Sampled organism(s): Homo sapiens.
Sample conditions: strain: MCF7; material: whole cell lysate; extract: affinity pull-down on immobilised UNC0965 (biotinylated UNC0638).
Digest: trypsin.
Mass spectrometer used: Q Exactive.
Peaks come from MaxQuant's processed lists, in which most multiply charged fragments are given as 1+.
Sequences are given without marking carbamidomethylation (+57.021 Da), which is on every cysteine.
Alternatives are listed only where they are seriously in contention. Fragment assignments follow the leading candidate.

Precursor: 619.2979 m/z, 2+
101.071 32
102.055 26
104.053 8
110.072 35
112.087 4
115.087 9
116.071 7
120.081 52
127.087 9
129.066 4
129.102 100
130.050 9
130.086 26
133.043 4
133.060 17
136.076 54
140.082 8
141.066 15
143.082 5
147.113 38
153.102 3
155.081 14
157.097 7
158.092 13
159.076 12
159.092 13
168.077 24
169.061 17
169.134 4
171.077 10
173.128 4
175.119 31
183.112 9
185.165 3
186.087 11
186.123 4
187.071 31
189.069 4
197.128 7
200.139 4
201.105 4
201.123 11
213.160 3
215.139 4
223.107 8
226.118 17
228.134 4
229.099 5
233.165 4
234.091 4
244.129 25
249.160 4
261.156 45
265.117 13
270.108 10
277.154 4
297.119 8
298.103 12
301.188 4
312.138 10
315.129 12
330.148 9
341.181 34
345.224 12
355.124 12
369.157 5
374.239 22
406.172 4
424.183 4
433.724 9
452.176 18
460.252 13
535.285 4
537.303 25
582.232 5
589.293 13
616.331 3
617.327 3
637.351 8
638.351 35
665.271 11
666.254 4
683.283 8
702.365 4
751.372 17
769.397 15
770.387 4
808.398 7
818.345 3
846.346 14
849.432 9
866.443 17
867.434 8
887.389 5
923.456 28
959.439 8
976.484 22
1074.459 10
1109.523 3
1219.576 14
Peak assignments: 129.102 y1-H2O; 136.076 Y immonium; 261.156 y2; 147.113 y1; 638.351 y5; 101.071 a1; 187.071 internal-GE; 923.456 y8; 130.086 y1-NH3; 102.055 E immonium; 244.129 y2-NH3; 537.303 y4; 168.077 b2-H2O; 374.239 y3; 452.176 b5-NH3; 751.372 y6-H2O; 169.061 b2-NH3; 866.443 y7; 769.397 y6; 155.081 internal-GP; 846.346 b8-H2O; 265.117 internal-TY; 158.092 a2; 159.076 internal-GE-CO; 355.124 b4-NH3; 298.103 b3-NH3; 315.129 b3; 186.087 b2; 1074.459 b10-NH3; 312.138 internal-PMT-H2O; 127.087 internal-GP-CO; 330.148 internal-PMT; 433.724 y7^2; 683.283 b7-H2O; 104.053 M immonium; 297.119 b3-H2O; 229.099 internal-PM; 582.232 b6-H2O; 277.154 internal-YL; 201.105 internal-PM-CO; 228.134 internal-LN; 200.139 internal-LN-CO; 249.160 internal-YL-CO; 1109.523 y10
Call: QGEGPMTYLNK
Conf.: very high, 99%
Mods: none
Chemical formula: C53H84N14O18S
Error: +0.3 ppm
Share of listed intensity explained: 60%
From protein: Grainyhead-like protein 2 homolog (GRHL2, Q6ISB3)
Species: Homo sapiens
Precursor neutral mass: 1236.581 Da
Order not fixed by the main ion series: none